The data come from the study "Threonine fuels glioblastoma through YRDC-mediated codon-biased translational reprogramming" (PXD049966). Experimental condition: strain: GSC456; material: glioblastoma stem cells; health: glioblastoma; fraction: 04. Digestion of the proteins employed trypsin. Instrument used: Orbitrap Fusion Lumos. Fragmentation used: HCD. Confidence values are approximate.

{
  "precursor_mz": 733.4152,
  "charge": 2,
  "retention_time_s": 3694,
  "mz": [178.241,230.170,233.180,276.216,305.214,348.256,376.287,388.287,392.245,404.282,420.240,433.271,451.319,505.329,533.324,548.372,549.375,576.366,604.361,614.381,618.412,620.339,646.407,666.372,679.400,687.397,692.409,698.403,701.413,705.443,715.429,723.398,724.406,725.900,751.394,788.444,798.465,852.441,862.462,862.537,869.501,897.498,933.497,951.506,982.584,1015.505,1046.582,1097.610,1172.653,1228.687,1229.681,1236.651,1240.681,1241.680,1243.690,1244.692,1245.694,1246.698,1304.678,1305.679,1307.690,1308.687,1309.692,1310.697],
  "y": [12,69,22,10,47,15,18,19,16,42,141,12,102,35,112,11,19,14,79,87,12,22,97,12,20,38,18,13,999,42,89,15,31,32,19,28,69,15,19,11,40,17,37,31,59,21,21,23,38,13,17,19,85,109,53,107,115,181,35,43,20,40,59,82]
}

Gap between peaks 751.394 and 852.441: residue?
Between the peaks lies a gap of 101.047, matching threonine (T), for which the residue mass is 101.048.

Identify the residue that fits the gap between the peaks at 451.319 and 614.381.
The interval measures 163.062 and matches tyrosine (Y), residue mass 163.063.

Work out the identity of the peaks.
305.21 is intact tag; 392.25 is a1; 420.24 is b1; 451.32 is y1; 505.33 is a2; 533.32 is b2; 576.37 is a3; 604.36 is b3; 614.38 is y2; 687.40 is b4-CH4SO; 698.40 is y3-NH3; 701.41 is prec-CH4SO^2; 715.43 is y3; 723.40 is a4; 724.41 is prec-H2O^2; 751.39 is b4; 788.44 is b5-CH4SO; 798.47 is y4-CH4SO; 852.44 is b5; 862.46 is y4; 869.50 is y5-CH4SO; 933.50 is y5; 951.51 is b6-CH4SO; 982.58 is y6-CH4SO; 1015.51 is b6; 1046.58 is y6

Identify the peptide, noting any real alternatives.
* [TMTpro]-DLAM[Oxidation]TYK[TMTpro] (prob. 0.99)

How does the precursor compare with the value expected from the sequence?
The theoretical m/z is 733.4145, which gives an error of +1.0 ppm.